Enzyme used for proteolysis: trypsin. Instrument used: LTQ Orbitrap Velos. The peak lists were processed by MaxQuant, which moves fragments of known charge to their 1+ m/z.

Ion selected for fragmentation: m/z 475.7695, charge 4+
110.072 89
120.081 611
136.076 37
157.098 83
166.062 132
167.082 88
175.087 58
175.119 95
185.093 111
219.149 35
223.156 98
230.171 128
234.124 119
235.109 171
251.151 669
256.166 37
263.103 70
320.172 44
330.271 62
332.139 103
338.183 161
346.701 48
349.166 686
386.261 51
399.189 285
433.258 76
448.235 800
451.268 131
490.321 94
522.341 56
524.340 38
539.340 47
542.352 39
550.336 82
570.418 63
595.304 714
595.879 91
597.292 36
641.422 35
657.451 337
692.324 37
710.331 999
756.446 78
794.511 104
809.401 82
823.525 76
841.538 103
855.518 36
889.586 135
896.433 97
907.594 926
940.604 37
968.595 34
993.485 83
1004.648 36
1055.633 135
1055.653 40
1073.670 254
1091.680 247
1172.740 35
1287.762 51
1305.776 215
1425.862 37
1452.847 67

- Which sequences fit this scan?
  LHSLVK[TMT6plex]PSVDFVC[Propionamide]R, 0.90

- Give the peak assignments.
  710.331  y(5)
907.594  b(6)
448.235  y(3)
595.304  y(4)
349.166  y(2)
251.151  b(2)
120.081  imm(F)
657.451  int SLVK[TMT6plex]
399.189  int PSVD
1073.670  b(8)-18
1091.680  b(8)
1305.776  b(10)
235.109  int DF-28
338.183  b(3)
889.586  b(6)-18
451.268  b(4)
230.171  intact tag
185.093  int PS
332.139  y(2)-17
223.156  a(2)
896.433  y(7)
175.119  y(1)
595.879  b(9)(2+)
110.072  imm(H)
167.082  int PS-18
157.098  int PS-28
993.485  y(8)
809.401  y(6)
550.336  b(5)
433.258  b(4)-18
263.103  int DF
1452.847  b(11)
570.418  int LVK[TMT6plex]
175.087  y(2)(2+)
522.341  a(5)
1287.762  b(10)-18
320.172  b(3)-18
542.352  int K[TMT6plex]PS
524.340  int K[TMT6plex]PS-18
692.324  y(5)-18
1004.648  b(7)
1172.740  b(9)-18
641.422  int VK[TMT6plex]PS

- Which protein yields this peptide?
  Glutathione S-transferase LANCL1 (Lancl1, O89112), residues 240 to 253.

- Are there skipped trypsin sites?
  None.

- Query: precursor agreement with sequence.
  Compared with the calculated m/z (475.7724), the error amounts to -6.0 ppm.

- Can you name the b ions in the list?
  b2, b3, b4, b5, b6, b7, b8, b9, b10 and b11.